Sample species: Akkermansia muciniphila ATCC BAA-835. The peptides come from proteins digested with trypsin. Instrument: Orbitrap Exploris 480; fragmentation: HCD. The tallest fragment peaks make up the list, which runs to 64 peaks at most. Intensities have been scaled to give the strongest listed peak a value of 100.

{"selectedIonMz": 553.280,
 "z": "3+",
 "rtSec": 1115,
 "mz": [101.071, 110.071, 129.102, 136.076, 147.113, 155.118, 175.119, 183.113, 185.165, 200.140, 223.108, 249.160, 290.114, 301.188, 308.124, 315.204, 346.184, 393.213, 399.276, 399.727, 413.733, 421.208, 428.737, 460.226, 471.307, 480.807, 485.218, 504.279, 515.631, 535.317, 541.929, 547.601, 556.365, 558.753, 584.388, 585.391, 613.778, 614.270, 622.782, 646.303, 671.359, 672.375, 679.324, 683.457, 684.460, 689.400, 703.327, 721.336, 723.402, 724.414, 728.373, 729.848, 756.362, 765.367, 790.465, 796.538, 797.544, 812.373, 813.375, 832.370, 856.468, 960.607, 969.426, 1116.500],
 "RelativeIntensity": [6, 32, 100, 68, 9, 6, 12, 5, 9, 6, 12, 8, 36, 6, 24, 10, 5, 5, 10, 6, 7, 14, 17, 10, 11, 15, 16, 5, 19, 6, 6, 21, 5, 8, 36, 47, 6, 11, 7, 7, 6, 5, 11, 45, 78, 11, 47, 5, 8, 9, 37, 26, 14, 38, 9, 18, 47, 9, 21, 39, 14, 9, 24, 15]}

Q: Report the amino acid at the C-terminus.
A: Arginine (R).

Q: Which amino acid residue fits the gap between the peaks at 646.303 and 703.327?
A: Delta = 57.024; match: glycine (G) (residue mass 57.021).

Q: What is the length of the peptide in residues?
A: 14 residues long.

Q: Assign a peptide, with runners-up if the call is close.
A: {"KATLQFHEGWNGNR": "99%"}

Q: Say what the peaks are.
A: 101.071 is immonium Q, 110.071 is immonium H, 175.119 is y_1, 183.113 is b_2-NH3, 200.140 is b_2, 301.188 is b_3, 346.184 is y_3, 413.733 is b_7(2+), 460.226 is y_4, 485.218 is y_8(2+), 547.601 is precursor-NH3(3+), 558.753 is y_9(2+), 613.778 is y_10-H2O(2+), 614.270 is y_10-NH3(2+), 622.782 is y_10(2+), 646.303 is y_5, 672.375 is b_6-NH3, 679.324 is y_11(2+), 689.400 is b_6, 703.327 is y_6, 721.336 is y_12-NH3(2+), 729.848 is y_12(2+), 756.362 is y_13-H2O(2+), 765.367 is y_13(2+), 832.370 is y_7, 969.426 is y_8, 1116.500 is y_9
Probable second peptide in the scan: GSYLVIRPAK, charge 2, m/z 552.33; its peaks: 147.113 is y_1, 308.124 is b_3, 315.204 is y_3, 421.208 is b_4, 471.307 is y_4, 584.388 is y_5, 683.457 is y_6, 796.538 is y_7